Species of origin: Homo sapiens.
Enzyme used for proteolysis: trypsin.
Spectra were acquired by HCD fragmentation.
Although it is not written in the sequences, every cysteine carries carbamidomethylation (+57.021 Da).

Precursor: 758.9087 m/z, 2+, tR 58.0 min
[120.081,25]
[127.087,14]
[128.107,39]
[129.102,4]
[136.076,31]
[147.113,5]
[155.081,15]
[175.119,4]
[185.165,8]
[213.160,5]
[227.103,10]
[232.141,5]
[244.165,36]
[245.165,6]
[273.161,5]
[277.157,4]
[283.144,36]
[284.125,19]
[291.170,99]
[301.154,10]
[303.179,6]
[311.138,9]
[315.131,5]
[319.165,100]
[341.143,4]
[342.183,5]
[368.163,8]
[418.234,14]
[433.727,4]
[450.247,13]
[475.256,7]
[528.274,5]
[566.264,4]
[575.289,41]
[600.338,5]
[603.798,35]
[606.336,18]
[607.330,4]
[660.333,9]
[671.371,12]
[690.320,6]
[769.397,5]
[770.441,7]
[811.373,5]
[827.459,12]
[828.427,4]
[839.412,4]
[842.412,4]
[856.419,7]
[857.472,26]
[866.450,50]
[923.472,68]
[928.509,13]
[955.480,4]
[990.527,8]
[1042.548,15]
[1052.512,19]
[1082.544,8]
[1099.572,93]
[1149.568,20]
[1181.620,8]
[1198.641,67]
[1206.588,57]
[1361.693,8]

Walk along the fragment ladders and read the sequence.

Charge 2+ and m/z 758.9087 put the neutral mass of the precursor at 1515.803 Da.

y ions read from the C-terminal end; the starting point is water plus a proton (19.018):
y1 147.113: +128.095 = K
y2 244.165: +97.052 = P
y? 600.338: +356.173 = a gap, not read here
y? 671.371: +71.033 = A
y? 770.441: +99.070 = V
y? 857.472: +87.031 = S
y? 928.509: +71.037 = A
y? 1042.548: +114.039 = N
y? 1099.572: +57.024 = G
y? 1198.641: +99.069 = V
y? 1361.693: +163.052 = Y
End of the y ladder to MH+: 155.12 = L/I with the terminal +42.01

b series, N-terminal end first, starting from the mass of a proton (1.007):
b? 319.165: +318.158 = a gap, not read here
b? 418.234: +99.069 = V
b? 475.256: +57.022 = G
b? 660.333: +185.077 = maybe A + N, or G + Q; order not shown

Sequence with mass gaps: (ac)-LYVGNASVA[356.173 Da]PK. L = Leu or Ile.

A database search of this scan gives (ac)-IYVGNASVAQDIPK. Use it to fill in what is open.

QDI weighs 356.170, for the gap of 356.173.
Total: 1515.793 Da calculated, 1515.803 Da from the precursor.

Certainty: 99%
Labelled peaks: 319.17 is b2; 291.17 is a2; 1099.57 is y11; 1198.64 is y12; 128.11 is a1; 244.17 is y2; 136.08 is Imm-Y; 857.47 is y8; 1042.55 is y10; 418.23 is b3; 928.51 is y9; 671.37 is y6; 301.15 is b2-H2O; 660.33 is b6; 1082.54 is y11-NH3; 1181.62 is y12-NH3; 1361.69 is y13; 770.44 is y7; 475.26 is b4; 147.11 is y1; 600.34 is y5; 315.13 is internal AQD; 828.43 is b8-H2O; 129.10 is y1-H2O